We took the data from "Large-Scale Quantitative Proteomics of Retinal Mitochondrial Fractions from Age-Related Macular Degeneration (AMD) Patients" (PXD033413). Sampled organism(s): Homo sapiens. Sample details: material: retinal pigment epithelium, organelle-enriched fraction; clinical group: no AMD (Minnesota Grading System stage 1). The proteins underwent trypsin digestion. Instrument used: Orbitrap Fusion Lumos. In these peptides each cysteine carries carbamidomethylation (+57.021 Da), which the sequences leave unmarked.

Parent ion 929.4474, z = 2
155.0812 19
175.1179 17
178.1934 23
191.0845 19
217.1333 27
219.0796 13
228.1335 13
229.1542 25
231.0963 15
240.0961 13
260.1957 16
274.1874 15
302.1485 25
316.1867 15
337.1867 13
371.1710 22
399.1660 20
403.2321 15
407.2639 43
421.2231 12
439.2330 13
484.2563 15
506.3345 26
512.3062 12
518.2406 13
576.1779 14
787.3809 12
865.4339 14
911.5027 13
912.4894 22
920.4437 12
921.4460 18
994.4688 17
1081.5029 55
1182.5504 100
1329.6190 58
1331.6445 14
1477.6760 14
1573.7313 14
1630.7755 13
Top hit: LNGPFFTSEDEDVFLK - 0.99
Mods: none; Molecular formula: C86H124N18O28; Precursor error: -1.6 ppm; Intensity explained: 52%; Neutral mass: 1856.880 Da
Labelled peaks: 260.1957 y2, 407.2639 y3, 506.3345 y4, 865.4339 y7, 994.4688 y8, 1081.5029 y9, 1182.5504 y10, 1329.6190 y11, 1573.7313 y13, 787.3809 y13²⁺, 1630.7755 y14, 228.1335 b2, 920.4437 prec-H2O²⁺, 155.0812 GP internal, 302.1485 GPF internal